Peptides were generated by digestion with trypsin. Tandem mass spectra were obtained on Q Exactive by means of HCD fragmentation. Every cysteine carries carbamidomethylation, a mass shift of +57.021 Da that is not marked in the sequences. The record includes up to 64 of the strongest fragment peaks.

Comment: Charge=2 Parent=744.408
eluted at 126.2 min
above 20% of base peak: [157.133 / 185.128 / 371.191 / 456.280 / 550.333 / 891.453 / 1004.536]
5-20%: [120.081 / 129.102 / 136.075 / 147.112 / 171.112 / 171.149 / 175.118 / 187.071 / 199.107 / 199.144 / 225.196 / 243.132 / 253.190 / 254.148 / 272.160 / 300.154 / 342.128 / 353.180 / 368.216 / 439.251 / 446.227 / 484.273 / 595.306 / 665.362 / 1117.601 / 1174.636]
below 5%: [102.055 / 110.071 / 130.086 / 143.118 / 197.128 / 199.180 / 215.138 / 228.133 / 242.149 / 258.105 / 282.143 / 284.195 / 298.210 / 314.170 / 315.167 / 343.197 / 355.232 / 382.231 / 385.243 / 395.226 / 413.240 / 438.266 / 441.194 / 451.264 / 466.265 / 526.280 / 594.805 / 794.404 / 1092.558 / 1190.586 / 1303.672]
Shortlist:
1. ALEGILPEDVLYR, probability 99%
Modifications: none; Molecular formula: C68H110N16O21; Calculated monoisotopic mass: 1486.8031 Da; Intensity explained: 74%; Measured neutral mass: 1486.801 Da; Stretches of unproven order: A1-L2, L11-Y12
Labelled peaks: 102.06 immonium E, 136.08 immonium Y, 143.12 internal-GI-CO, 157.13 a2, 171.11 internal-GI, 175.12 y1, 185.13 b2, 187.07 internal-EG, 215.14 internal-LE-CO, 243.13 internal-LE, 282.14 internal-LEG-H2O, 284.20 internal-GIL, 300.15 internal-LEG, 314.17 b3, 342.13 internal-PED, 343.20 a4, 353.18 b4-H2O, 371.19 b4, 413.24 internal-LEGI, 441.19 internal-PEDV, 446.23 y7^2, 451.26 y3, 456.28 a5, 466.27 b5-H2O, 484.27 b5, 550.33 y4, 665.36 y5, 794.40 y6, 891.45 y7, 1004.54 y8, 1174.64 y10, 1303.67 y11